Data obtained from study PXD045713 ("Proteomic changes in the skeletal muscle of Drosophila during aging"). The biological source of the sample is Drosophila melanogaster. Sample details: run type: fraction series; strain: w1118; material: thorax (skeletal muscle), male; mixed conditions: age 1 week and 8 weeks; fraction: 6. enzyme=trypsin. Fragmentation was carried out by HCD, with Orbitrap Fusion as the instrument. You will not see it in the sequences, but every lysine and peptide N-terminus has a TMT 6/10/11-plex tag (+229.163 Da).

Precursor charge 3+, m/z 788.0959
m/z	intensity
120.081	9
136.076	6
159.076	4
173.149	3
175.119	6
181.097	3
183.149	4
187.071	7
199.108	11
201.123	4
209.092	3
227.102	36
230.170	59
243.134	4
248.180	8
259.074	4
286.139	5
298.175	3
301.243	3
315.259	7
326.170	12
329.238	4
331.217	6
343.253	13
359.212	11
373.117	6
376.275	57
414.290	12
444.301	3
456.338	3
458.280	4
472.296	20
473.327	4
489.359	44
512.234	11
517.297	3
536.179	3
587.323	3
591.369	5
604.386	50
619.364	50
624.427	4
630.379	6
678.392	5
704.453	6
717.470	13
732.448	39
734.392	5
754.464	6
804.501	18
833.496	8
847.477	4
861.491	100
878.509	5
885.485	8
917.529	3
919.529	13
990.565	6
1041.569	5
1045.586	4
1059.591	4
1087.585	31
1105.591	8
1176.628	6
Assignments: F immonium = 120.081; AD-CO internal = 159.076; AD internal = 187.071; EP-CO internal = 199.108; SI internal = 201.123; EP-H2O internal = 209.092; EP internal = 227.102; cleaved tag = 230.170; IE internal = 243.134; VAD internal = 286.139; PEV internal = 326.170; a1 = 331.217; b1 = 359.212; y1 = 376.275; a2 = 444.301; b2 = 472.296; y2 = 489.359; PEVAD internal = 512.234; a3 = 591.369; y3 = 604.386; b3 = 619.364; a4 = 704.453; y4 = 717.470; b4 = 732.448; y5 = 804.501; a5 = 833.496; b5 = 861.491; y6 = 919.529; y7 = 990.565; a7 = 1059.591; b7 = 1087.585; y8 = 1105.591; y9 = 1176.628
Suggested sequence: ELFIEPEVADADSIDLK (0.99)
Elemental formula: C101[13C]8H174N20[15N]2O35
Theoretical neutral mass: 2361.2721 Da
Explained intensity: 81%
Bonds covered: 15 of 16